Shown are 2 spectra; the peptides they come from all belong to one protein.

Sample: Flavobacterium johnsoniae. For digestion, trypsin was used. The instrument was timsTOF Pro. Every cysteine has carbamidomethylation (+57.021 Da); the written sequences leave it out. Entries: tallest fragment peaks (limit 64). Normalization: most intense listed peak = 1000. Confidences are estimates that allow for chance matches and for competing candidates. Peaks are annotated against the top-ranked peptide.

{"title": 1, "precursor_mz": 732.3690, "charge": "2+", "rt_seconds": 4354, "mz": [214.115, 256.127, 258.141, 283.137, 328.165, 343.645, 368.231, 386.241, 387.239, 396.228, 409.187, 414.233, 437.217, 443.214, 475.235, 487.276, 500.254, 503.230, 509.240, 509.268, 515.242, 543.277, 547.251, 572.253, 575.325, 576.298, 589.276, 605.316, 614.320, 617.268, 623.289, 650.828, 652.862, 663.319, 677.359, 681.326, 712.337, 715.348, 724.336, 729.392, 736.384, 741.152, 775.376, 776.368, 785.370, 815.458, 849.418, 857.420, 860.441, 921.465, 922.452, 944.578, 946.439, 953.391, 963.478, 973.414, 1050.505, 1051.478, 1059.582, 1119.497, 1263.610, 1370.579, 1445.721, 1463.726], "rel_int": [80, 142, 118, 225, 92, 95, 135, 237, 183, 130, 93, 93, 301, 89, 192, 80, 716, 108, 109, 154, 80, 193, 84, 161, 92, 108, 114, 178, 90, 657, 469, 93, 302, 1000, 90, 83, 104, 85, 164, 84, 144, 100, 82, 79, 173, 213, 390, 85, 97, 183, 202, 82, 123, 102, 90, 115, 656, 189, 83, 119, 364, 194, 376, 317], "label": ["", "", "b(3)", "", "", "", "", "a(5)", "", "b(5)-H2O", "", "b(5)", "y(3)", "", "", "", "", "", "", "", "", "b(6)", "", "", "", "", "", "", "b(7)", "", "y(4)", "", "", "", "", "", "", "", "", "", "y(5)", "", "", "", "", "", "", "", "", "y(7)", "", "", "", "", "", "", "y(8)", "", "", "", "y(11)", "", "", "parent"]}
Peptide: SLGGVEANIWFDR
Probability correct: 0.99

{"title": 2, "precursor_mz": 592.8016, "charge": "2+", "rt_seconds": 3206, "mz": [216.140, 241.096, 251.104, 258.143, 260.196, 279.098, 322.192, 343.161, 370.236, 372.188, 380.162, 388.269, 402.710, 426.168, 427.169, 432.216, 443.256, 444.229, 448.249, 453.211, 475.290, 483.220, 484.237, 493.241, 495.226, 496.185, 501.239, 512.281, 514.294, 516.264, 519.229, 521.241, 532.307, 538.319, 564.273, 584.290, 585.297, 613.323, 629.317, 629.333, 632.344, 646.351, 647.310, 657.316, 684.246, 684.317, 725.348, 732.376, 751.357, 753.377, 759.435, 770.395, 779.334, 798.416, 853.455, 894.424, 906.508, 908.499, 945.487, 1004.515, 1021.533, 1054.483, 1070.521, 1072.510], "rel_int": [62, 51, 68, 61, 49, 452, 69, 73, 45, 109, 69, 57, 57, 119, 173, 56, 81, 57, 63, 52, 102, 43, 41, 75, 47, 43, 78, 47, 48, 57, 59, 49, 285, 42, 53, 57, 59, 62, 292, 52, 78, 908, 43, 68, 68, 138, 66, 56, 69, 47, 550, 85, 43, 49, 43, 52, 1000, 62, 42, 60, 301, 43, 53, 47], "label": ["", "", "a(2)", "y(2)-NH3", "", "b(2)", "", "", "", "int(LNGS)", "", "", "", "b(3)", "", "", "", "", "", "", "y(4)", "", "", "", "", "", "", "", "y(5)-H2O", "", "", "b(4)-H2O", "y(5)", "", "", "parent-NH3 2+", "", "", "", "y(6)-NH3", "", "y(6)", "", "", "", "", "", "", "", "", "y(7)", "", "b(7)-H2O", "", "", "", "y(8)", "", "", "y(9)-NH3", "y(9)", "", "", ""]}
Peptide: YDFLNGSIQK
Probability correct: 0.99

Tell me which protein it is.
TonB-linked outer membrane protein, SusC/RagA family (SAMN05444388_1266, A0A1M5W982).

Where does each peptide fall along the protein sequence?
SLGGVEANIWFDR (465-477), YDFLNGSIQK (535-544).

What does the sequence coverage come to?
A total of 23 of 1023 residues (2%).